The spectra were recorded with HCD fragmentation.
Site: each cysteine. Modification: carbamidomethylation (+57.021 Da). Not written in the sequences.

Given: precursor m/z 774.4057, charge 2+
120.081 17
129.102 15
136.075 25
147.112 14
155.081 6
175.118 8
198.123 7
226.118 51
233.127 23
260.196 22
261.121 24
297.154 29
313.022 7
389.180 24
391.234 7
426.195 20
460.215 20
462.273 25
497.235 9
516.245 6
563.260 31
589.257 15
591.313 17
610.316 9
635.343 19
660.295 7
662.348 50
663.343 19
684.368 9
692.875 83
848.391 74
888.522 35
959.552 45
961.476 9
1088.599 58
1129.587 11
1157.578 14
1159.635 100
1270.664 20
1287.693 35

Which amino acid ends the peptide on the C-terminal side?
K, that is, lysine.

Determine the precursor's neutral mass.
1546.797 Da, i.e. (m/z − 1.00728) × 2.

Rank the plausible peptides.
YPQAEALLAEAMLK
Estimated probability: 99%

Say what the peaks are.
147.112	y1
260.196	y2
391.234	y3
462.273	y4
591.313	y5
662.348	y6
888.522	y8
959.552	y9
1088.599	y10
1159.635	y11
1287.693	y12
692.875	y13^2
261.121	b2
389.180	b3
460.215	b4
589.257	b5
660.295	b6
1157.578	b11
129.102	y1-18
1270.664	y12-17
635.343	y12-18^2
684.368	y13-17^2
233.127	a2
1129.587	a11
198.123	int(PQ-28)
226.118	int(PQ)
297.154	int(PQA)
426.195	int(PQAE)
497.235	int(PQAEA)
610.316	int(PQAEAL)
136.075	Y immonium

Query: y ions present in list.
y1, y2, y3, y4, y5, y6, y8, y9, y10, y11, y12 and y13.

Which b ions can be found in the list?
b2, b3, b4, b5, b6 and b11.

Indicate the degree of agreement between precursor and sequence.
The deviation from the calculated m/z of 774.4105 is -6.2 ppm.